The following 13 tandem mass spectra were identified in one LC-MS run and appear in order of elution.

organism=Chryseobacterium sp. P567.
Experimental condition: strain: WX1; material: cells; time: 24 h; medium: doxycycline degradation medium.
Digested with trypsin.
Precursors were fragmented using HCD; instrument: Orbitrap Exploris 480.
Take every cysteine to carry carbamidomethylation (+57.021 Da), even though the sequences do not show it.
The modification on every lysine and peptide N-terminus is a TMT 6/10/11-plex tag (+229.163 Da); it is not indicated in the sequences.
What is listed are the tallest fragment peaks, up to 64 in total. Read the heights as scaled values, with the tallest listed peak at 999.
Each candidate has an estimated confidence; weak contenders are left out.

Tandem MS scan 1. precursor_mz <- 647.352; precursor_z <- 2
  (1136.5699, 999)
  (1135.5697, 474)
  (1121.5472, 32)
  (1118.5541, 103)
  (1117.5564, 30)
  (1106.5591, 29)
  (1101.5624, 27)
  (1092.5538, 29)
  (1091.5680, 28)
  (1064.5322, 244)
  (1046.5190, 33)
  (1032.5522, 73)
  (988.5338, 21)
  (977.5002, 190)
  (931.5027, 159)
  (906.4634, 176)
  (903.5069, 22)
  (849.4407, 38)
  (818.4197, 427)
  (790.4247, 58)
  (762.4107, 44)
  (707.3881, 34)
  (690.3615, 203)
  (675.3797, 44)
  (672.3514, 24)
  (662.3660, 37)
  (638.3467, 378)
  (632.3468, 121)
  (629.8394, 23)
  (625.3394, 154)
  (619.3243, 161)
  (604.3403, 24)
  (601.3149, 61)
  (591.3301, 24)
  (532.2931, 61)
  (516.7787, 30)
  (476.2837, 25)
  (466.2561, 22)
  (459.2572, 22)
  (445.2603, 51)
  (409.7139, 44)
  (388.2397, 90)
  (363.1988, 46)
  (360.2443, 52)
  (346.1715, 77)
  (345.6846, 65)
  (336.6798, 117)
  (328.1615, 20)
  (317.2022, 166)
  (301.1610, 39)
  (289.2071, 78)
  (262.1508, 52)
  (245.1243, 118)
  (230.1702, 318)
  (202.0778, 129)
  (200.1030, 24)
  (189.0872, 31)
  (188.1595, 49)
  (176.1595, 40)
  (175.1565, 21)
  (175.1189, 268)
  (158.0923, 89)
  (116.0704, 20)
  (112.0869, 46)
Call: SAGSSAQLTSR 0.99
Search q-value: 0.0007
Precursor neutral mass: 1292.689 Da
Fragment matches: 175.12 is y1 | 262.15 is y2 | 363.20 is y3 | 476.28 is y4 | 604.34 is y5 | 675.38 is y6 | 762.41 is y7 | 849.44 is y8 | 906.46 is y9 | 977.50 is y10 | 317.20 is b1 | 388.24 is b2 | 445.26 is b3 | 532.29 is b4 | 619.32 is b5 | 690.36 is b6 | 818.42 is b7 | 931.50 is b8 | 1032.55 is b9 | 158.09 is y1-NH3 | 245.12 is y2-NH3 | 346.17 is y3-NH3 | 459.26 is y4-NH3 | 601.31 is b5-H2O | 672.35 is b6-H2O | 289.21 is a1 | 360.24 is a2 | 591.33 is a5 | 662.37 is a6 | 790.42 is a7 | 903.51 is a8 | 638.35 is prec-H2O 2+ | 189.09 is internal TS | 200.10 is internal AQ | 112.09 is immonium R-NH3 | 230.17 is tag ion

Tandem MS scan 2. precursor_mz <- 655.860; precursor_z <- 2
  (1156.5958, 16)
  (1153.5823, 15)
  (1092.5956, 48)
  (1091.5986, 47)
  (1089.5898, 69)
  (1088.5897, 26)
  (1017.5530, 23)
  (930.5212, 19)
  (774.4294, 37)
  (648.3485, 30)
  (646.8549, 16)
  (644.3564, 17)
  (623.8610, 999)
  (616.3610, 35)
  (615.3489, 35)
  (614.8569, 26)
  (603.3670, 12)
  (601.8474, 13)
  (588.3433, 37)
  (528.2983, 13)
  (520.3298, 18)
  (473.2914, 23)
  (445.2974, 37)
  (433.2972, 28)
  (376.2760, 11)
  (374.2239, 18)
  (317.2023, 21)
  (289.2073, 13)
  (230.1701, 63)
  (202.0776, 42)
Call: SGVGNM(+15.99)SGK 0.90
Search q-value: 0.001
Precursor neutral mass: 1309.705 Da
Fragment matches: 376.28 is y1 | 433.30 is y2 | 520.33 is y3 | 317.20 is b1 | 374.22 is b2 | 473.29 is b3 | 644.36 is b5 | 603.37 is y4-CH4SO | 774.43 is y6-CH4SO | 930.52 is y8-CH4SO | 289.21 is a1 | 445.30 is a3 | 616.36 is a5 | 623.86 is prec-CH4SO 2+ | 646.85 is prec-H2O 2+ | 230.17 is tag ion

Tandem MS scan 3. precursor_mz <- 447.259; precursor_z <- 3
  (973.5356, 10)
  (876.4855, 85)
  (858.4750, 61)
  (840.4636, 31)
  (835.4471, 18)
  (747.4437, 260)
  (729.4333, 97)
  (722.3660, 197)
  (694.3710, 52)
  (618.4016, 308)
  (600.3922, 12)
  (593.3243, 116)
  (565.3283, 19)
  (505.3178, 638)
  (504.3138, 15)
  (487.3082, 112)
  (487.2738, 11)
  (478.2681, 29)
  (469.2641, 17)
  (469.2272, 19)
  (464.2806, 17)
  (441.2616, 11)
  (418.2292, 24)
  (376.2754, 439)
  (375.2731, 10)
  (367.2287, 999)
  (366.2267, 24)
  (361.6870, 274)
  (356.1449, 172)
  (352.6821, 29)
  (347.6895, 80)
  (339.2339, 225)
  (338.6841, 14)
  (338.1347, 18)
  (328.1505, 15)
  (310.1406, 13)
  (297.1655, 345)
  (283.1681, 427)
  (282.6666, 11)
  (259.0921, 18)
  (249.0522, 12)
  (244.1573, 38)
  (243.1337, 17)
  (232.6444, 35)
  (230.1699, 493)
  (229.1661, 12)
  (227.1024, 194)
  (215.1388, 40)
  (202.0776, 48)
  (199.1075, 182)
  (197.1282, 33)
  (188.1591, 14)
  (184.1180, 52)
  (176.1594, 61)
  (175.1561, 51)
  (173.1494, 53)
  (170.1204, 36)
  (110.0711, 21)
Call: HPEELEK 0.99
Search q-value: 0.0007
Precursor neutral mass: 1338.755 Da
Fragment matches: 376.28 is y1 | 505.32 is y2 | 618.40 is y3 | 747.44 is y4 | 876.49 is y5 | 973.54 is y6 | 487.27 is y6 2+ | 367.23 is b1 | 184.12 is b1 2+ | 464.28 is b2 | 232.64 is b2 2+ | 593.32 is b3 | 297.17 is b3 2+ | 722.37 is b4 | 361.69 is b4 2+ | 835.45 is b5 | 418.23 is b5 2+ | 487.31 is y2-H2O | 244.16 is y2-H2O 2+ | 600.39 is y3-H2O | 729.43 is y4-H2O | 858.48 is y5-H2O | 478.27 is y6-H2O 2+ | 352.68 is b4-H2O 2+ | 339.23 is a1 | 565.33 is a3 | 694.37 is a4 | 199.11 is internal PE-CO | 215.14 is internal EL-CO | 227.10 is internal PE | 243.13 is internal EL | 259.09 is internal EE | 338.13 is internal PEE-H2O | 356.14 is internal PEE | 469.23 is internal PEEL | 110.07 is immonium H | 230.17 is tag ion

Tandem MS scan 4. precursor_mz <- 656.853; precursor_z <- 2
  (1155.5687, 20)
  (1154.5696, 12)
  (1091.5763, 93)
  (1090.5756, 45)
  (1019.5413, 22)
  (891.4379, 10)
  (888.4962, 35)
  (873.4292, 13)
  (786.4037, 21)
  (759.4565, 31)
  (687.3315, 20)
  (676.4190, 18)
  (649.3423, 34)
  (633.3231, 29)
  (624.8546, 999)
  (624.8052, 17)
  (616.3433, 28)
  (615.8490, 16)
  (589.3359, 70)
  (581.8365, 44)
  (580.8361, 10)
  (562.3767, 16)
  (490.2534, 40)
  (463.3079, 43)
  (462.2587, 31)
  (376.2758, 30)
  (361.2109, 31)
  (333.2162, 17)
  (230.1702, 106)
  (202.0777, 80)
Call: MEM(+15.99)NVSK 0.90
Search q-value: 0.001
Precursor neutral mass: 1311.691 Da
Fragment matches: 376.28 is y1 | 463.31 is y2 | 562.38 is y3 | 676.42 is y4 | 361.21 is b1 | 490.25 is b2 | 759.46 is y5-CH4SO | 888.50 is y6-CH4SO | 687.33 is b4-CH4SO | 786.40 is b5-CH4SO | 873.43 is b6-CH4SO | 333.22 is a1 | 462.26 is a2 | 624.85 is prec-CH4SO 2+ | 230.17 is tag ion

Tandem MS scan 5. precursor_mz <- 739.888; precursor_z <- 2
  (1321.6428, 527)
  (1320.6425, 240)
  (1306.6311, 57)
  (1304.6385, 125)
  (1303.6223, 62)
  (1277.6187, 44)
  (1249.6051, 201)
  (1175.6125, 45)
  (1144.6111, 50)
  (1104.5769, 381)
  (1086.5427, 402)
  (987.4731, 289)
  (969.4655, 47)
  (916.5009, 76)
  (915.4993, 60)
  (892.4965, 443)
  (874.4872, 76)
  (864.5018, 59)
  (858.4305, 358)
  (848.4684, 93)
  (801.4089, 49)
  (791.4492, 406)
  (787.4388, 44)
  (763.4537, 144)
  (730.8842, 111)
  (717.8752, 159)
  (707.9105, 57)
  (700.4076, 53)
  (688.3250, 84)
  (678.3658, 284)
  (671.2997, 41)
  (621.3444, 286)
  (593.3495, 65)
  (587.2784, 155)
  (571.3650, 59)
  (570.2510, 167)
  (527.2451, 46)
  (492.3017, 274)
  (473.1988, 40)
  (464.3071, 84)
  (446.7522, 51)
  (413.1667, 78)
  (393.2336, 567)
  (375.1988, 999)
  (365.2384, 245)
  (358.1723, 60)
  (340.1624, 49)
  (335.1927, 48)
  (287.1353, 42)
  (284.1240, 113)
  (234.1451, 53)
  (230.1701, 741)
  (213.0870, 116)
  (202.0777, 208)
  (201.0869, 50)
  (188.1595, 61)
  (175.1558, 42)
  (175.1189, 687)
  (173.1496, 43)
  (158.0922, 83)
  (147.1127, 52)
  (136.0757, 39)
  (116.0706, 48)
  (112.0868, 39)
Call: YVEGLTPDAER 0.99
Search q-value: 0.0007
Precursor neutral mass: 1477.761 Da
Fragment matches: 175.12 is y1 | 375.20 is y3 | 587.28 is y5 | 688.33 is y6 | 801.41 is y7 | 858.43 is y8 | 987.47 is y9 | 1086.54 is y10 | 393.23 is b1 | 492.30 is b2 | 621.34 is b3 | 678.37 is b4 | 791.45 is b5 | 892.50 is b6 | 1104.58 is b8 | 1175.61 is b9 | 158.09 is y1-NH3 | 287.14 is y2-NH3 | 358.17 is y3-NH3 | 473.20 is y4-NH3 | 570.25 is y5-NH3 | 671.30 is y6-NH3 | 969.47 is y9-H2O | 874.49 is b6-H2O | 365.24 is a1 | 464.31 is a2 | 593.35 is a3 | 763.45 is a5 | 864.50 is a6 | 730.88 is prec-H2O 2+ | 201.09 is internal AE | 213.09 is internal PD | 284.12 is internal PDA | 413.17 is internal PDAE | 112.09 is immonium R-NH3 | 136.08 is immonium Y | 230.17 is tag ion

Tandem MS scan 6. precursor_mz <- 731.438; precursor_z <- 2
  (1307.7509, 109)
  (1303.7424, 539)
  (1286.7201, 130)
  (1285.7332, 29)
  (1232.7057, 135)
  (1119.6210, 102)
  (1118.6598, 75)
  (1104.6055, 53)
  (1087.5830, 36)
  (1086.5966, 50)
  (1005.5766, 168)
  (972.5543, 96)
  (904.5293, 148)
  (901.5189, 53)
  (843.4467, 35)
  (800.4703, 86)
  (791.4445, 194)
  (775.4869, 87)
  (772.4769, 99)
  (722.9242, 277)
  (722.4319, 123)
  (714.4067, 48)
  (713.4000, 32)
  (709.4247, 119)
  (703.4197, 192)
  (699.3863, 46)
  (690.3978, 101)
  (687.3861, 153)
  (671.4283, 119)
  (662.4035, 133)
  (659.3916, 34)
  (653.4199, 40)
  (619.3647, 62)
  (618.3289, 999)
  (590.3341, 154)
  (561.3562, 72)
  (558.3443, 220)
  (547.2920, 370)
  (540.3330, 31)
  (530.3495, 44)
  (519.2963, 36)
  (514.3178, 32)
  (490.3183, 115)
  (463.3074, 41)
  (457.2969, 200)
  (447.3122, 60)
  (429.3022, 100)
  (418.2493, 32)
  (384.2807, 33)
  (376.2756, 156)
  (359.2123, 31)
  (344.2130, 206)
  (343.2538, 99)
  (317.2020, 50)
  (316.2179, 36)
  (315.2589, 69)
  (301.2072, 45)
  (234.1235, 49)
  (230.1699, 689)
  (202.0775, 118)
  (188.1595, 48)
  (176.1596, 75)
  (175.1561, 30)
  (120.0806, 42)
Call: NLTITAENK 0.99
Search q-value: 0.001
Precursor neutral mass: 1460.861 Da
Fragment matches: 376.28 is y1 | 490.32 is y2 | 619.36 is y3 | 690.40 is y4 | 791.44 is y5 | 904.53 is y6 | 1005.58 is y7 | 1118.66 is y8 | 344.21 is b1 | 457.30 is b2 | 558.34 is b3 | 671.43 is b4 | 772.48 is b5 | 972.55 is b7 | 1086.60 is b8 | 540.33 is b3-H2O | 653.42 is b4-H2O | 316.22 is a1 | 429.30 is a2 | 530.35 is a3 | 722.43 is prec-H2O 2+ | 722.92 is prec-NH3 2+ | 230.17 is tag ion

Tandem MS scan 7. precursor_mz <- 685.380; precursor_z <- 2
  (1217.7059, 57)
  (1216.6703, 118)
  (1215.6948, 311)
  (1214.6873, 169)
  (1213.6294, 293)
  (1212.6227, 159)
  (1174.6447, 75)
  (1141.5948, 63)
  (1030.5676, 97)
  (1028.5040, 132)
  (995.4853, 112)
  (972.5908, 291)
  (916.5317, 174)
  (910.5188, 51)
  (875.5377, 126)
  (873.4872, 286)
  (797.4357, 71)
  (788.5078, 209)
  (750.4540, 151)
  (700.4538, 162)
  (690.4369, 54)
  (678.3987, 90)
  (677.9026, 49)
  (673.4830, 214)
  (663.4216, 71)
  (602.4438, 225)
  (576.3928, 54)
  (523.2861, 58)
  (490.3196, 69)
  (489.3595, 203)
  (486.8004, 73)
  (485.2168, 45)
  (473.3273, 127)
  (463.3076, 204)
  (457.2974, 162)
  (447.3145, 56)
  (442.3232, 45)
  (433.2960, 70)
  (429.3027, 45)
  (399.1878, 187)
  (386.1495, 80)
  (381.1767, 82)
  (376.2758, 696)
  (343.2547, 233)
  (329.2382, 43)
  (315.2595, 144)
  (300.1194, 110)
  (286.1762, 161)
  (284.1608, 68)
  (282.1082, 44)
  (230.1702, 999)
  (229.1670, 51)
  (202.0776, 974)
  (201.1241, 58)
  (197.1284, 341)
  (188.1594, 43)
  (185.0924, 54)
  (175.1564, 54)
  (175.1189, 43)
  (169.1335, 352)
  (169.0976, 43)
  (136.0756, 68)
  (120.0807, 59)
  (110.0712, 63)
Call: IGGQYMDK 0.90
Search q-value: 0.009
Precursor neutral mass: 1368.745 Da
Fragment matches: 376.28 is y1 | 343.25 is b1 | 457.30 is b3 | 315.26 is a1 | 429.30 is a3 | 136.08 is immonium Y | 230.17 is tag ion

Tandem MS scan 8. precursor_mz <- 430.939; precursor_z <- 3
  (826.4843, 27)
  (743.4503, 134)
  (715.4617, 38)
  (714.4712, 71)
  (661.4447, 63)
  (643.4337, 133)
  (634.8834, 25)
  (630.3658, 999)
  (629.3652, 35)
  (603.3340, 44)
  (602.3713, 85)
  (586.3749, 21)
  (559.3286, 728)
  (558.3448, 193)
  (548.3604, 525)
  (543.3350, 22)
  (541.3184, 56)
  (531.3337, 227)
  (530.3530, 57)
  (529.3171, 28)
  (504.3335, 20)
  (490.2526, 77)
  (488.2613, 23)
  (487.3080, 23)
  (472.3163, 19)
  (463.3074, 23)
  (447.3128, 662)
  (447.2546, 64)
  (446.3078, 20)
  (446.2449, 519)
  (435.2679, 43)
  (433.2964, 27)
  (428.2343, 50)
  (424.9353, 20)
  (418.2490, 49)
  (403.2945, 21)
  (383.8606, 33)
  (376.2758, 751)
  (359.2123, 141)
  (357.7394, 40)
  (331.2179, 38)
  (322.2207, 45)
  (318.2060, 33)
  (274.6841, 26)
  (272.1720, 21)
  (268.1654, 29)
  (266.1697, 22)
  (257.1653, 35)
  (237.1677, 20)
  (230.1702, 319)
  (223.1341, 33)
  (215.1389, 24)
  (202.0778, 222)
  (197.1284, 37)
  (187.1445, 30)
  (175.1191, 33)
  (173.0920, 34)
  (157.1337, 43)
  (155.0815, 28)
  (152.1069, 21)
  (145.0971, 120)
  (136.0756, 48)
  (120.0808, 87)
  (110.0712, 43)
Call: ESIALTAK 0.99
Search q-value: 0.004
Precursor neutral mass: 1289.795 Da
Fragment matches: 376.28 is y1 | 447.31 is y2 | 548.36 is y3 | 274.68 is y3 2+ | 661.44 is y4 | 359.21 is b1 | 446.24 is b2 | 559.33 is b3 | 630.37 is b4 | 743.45 is b5 | 530.35 is y3-H2O | 266.17 is y3-NH3 2+ | 643.43 is y4-H2O | 322.22 is y4-H2O 2+ | 714.47 is y5-H2O | 715.46 is y5-NH3 | 357.74 is y5-H2O 2+ | 428.23 is b2-H2O | 541.32 is b3-H2O | 826.48 is b6-H2O | 331.22 is a1 | 418.25 is a2 | 531.33 is a3 | 602.37 is a4 | 424.94 is prec-H2O 3+ | 145.10 is internal TA-CO | 155.08 is internal TA-H2O | 173.09 is internal TA | 187.14 is internal LT-CO | 197.13 is internal LT-H2O | 215.14 is internal LT | 230.17 is tag ion

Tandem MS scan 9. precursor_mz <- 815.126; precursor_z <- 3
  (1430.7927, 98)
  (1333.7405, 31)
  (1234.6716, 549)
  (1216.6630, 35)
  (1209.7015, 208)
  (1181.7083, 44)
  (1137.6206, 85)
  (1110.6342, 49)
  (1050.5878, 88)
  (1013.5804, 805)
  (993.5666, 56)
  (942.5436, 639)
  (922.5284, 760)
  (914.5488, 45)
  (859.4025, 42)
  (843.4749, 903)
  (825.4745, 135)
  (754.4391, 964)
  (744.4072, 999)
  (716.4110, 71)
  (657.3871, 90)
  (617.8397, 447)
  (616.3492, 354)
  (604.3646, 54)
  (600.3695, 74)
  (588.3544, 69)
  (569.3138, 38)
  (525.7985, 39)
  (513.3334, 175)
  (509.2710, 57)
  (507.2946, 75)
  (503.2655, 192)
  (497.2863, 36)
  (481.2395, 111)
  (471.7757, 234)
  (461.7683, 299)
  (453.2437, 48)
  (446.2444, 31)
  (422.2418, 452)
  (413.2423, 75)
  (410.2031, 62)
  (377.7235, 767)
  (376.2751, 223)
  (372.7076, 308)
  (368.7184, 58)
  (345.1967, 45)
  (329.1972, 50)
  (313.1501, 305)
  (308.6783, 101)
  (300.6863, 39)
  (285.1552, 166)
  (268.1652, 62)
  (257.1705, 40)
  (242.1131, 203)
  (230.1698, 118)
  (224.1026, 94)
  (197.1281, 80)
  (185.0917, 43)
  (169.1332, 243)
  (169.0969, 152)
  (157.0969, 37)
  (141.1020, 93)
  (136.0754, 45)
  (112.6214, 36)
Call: DTGIQVVAPVPSGAPAPGSHK 0.99
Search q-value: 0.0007
Precursor neutral mass: 2442.356 Da
Fragment matches: 376.28 is y1 | 513.33 is y2 | 257.17 is y2 2+ | 600.37 is y3 | 300.69 is y3 2+ | 657.39 is y4 | 329.20 is y4 2+ | 754.44 is y5 | 377.72 is y5 2+ | 825.47 is y6 | 413.24 is y6 2+ | 922.53 is y7 | 461.77 is y7 2+ | 993.57 is y8 | 497.29 is y8 2+ | 1050.59 is y9 | 525.80 is y9 2+ | 1137.62 is y10 | 569.31 is y10 2+ | 1234.67 is y11 | 617.84 is y11 2+ | 1333.74 is y12 | 1430.79 is y13 | 345.20 is b1 | 446.24 is b2 | 503.27 is b3 | 616.35 is b4 | 744.41 is b5 | 843.47 is b6 | 942.54 is b7 | 1013.58 is b8 | 1110.63 is b9 | 1209.70 is b10 | 368.72 is y5-H2O 2+ | 1216.66 is y11-H2O | 588.35 is a4 | 716.41 is a5 | 914.55 is a7 | 1181.71 is a10 | 141.10 is internal AP-CO | 157.10 is internal PS-CO | 169.10 is internal AP | 169.13 is internal PV-CO | 185.09 is internal PS | 197.13 is internal PV | 224.10 is internal PSG-H2O | 242.11 is internal PSG | 268.17 is internal VAP | 313.15 is internal PSGA | 410.20 is internal PSGAP | 481.24 is internal PSGAPA | 509.27 is internal PVPSGA | 230.17 is tag ion

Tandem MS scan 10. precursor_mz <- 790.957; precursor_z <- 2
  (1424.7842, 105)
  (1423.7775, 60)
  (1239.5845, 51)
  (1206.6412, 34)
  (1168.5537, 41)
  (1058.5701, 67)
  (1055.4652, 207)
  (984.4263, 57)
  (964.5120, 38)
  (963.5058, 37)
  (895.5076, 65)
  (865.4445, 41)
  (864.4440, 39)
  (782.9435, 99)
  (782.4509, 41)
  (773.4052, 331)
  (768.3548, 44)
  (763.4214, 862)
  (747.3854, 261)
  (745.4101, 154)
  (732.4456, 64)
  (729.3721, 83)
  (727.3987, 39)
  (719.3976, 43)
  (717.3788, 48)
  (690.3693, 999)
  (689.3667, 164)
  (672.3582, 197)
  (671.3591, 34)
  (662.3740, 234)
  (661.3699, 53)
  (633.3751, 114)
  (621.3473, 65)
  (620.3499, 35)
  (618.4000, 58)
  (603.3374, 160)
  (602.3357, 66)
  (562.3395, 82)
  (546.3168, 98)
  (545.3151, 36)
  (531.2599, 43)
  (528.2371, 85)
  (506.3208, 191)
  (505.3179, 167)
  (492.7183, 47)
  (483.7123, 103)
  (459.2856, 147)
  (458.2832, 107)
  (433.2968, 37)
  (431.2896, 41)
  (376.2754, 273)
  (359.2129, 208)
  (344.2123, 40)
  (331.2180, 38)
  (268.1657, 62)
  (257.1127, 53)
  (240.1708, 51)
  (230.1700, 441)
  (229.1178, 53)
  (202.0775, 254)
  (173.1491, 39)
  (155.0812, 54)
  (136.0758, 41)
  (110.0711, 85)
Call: NNSTAFVLEK 0.90
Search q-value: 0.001
Precursor neutral mass: 1579.899 Da
Fragment matches: 376.28 is y1 | 505.32 is y2 | 618.40 is y3 | 562.34 is y8 2+ | 344.21 is b1 | 717.38 is b5 | 864.44 is b6 | 963.51 is b7 | 459.29 is y6-H2O 2+ | 1058.57 is b8-H2O | 782.45 is prec-NH3 2+ | 230.17 is tag ion | 865.44 is b6 iso1 | 964.51 is b7 iso1

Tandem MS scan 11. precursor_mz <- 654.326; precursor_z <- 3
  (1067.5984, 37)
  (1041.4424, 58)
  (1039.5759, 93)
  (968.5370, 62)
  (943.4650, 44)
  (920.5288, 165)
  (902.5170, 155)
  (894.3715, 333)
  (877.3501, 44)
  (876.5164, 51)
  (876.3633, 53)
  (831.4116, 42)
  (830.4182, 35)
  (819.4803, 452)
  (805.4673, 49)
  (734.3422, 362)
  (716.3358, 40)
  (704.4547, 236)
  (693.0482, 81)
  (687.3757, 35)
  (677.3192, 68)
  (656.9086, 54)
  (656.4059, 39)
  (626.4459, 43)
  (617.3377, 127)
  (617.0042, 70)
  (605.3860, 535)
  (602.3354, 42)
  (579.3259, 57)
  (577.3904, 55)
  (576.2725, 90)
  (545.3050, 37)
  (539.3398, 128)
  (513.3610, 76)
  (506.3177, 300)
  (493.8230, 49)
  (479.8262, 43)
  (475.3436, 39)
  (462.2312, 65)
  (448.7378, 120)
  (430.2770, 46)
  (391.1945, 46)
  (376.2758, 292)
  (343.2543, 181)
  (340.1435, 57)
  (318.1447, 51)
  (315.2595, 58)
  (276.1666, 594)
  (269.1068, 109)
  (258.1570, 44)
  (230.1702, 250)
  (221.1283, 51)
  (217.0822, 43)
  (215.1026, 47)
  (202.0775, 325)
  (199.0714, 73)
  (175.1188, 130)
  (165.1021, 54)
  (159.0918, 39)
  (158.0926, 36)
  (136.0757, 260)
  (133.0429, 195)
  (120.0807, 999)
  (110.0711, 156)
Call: IYVVDTFCGTNADTR 0.99
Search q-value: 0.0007
Precursor neutral mass: 1959.956 Da
Fragment matches: 175.12 is y1 | 276.17 is y2 | 391.19 is y3 | 462.23 is y4 | 576.27 is y5 | 677.32 is y6 | 734.34 is y7 | 894.37 is y8 | 1041.44 is y9 | 343.25 is b1 | 506.32 is b2 | 605.39 is b3 | 704.45 is b4 | 819.48 is b5 | 920.53 is b6 | 1067.60 is b7 | 158.09 is y1-NH3 | 258.16 is y2-H2O | 716.34 is y7-H2O | 876.36 is y8-H2O | 877.35 is y8-NH3 | 902.52 is b6-H2O | 315.26 is a1 | 577.39 is a3 | 199.07 is internal DT-H2O | 215.10 is internal VD | 217.08 is internal DT | 120.08 is immonium F | 133.04 is immonium C(cam) | 136.08 is immonium Y | 230.17 is tag ion

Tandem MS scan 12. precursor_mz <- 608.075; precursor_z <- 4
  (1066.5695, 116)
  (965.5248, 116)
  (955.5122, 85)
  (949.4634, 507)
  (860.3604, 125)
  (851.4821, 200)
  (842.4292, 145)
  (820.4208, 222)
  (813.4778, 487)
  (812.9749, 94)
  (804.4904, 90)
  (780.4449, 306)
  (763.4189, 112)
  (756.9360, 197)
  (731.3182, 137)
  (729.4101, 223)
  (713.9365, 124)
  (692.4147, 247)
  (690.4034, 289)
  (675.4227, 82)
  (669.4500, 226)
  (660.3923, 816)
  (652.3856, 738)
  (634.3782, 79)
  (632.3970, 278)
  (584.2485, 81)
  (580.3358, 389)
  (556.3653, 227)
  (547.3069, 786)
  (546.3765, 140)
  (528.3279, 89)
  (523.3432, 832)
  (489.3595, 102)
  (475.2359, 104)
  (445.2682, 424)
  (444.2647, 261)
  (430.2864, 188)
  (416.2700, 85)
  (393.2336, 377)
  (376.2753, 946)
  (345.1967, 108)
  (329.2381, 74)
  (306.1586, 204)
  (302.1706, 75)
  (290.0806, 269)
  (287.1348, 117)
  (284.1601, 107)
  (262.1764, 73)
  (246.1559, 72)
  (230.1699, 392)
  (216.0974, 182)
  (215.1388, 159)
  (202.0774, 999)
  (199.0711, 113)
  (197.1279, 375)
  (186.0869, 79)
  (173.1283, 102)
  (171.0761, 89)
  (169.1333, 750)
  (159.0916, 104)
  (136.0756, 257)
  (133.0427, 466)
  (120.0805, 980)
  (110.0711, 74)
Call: YPGICEITSITNAQEFK 0.99
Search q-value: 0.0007
Precursor neutral mass: 2428.271 Da
Fragment matches: 376.28 is y1 | 523.34 is y2 | 262.18 is y2 2+ | 652.39 is y3 | 780.44 is y4 | 851.48 is y5 | 965.52 is y6 | 1066.57 is y7 | 393.23 is b1 | 547.31 is b3 | 660.39 is b4 | 820.42 is b5 | 949.46 is b6 | 634.38 is y3-H2O | 763.42 is y4-NH3 | 632.40 is a4 | 186.09 is internal NA | 197.13 is internal IT-H2O | 215.14 is internal IT | 216.10 is internal TN | 284.16 is internal ITS-H2O | 287.13 is internal TNA | 290.08 is internal CE | 302.17 is internal ITS | 120.08 is immonium F | 133.04 is immonium C(cam) | 136.08 is immonium Y | 230.17 is tag ion

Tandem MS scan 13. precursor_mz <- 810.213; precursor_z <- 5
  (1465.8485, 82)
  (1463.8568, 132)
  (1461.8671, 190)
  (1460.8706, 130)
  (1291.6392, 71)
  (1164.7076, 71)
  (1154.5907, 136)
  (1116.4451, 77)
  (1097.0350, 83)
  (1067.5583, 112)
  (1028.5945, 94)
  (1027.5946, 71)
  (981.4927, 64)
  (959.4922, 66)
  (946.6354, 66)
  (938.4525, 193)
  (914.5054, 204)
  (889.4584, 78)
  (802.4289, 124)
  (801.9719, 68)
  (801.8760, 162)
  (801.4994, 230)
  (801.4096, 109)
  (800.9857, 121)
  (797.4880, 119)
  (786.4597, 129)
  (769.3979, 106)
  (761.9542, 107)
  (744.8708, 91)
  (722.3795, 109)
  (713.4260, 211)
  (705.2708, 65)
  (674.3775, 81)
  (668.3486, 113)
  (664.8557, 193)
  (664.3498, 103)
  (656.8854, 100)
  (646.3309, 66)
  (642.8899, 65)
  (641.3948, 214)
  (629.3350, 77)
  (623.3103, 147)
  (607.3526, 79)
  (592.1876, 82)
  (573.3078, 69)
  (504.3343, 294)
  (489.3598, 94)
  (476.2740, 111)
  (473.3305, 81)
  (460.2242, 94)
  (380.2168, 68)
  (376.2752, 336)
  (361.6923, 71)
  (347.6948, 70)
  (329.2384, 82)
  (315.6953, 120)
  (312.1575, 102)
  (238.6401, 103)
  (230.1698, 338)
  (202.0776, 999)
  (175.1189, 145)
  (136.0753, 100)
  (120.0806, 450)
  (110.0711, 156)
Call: VM(+15.99)M(+15.99)VTDFANLDKPDDVVDLFHSANLTGGELHR 0.90
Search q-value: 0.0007
Precursor neutral mass: 4046.029 Da
Fragment matches: 175.12 is y1 | 668.35 is y6 | 769.40 is y7 | 1067.56 is y10 | 1154.59 is y11 | 1291.64 is y12 | 646.33 is y12 2+ | 329.24 is b1 | 476.27 is b2 | 623.31 is b3 | 722.38 is b4 | 938.45 is b6 | 981.49 is y18-H2O 2+ | 110.07 is immonium H | 120.08 is immonium F | 230.17 is tag ion